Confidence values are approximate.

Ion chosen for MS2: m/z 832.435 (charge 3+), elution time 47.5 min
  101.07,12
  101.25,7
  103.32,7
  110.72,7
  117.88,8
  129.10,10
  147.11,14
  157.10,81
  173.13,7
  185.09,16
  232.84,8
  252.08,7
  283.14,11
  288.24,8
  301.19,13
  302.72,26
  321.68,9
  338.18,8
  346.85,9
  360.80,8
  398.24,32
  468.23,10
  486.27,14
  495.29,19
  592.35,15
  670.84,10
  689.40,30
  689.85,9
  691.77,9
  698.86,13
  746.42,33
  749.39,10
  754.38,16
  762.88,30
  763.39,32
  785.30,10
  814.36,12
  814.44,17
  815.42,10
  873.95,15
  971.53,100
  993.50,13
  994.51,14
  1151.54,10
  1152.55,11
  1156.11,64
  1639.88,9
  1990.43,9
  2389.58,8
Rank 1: SPPGKPQGPPPQGGNQPQGPPPPPGK
Conf.: 0.90
Not ruled out: none found
Modified residues: none | Elemental formula: C111H171N33O33 | Theoretical neutral mass: 2494.2717 Da | Explained intensity: 67% | Observed mass: 2494.283 Da
Explained peaks:
971.53	y10
157.10	a2
1156.11	y24^2+
746.42	y8
763.39	b16^2+ isotope
398.24	y4
762.88	b16^2+
689.40	y7
495.29	y5
754.38	b16-17^2+
185.09	b2
592.35	y6
873.95	y18^2+
486.27	y10^2+
147.11	y1
301.19	y3
698.86	b15^2+
101.07	Imm-Q
283.14	internal PQG
129.10	y1-18
689.85	b15-18^2+

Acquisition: In terms of species, the sample is from Homo sapiens. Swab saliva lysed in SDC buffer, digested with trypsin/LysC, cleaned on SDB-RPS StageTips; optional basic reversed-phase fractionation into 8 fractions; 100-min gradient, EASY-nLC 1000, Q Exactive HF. Sample details: material: saliva; clinical group: healthy. Fragmented by HCD.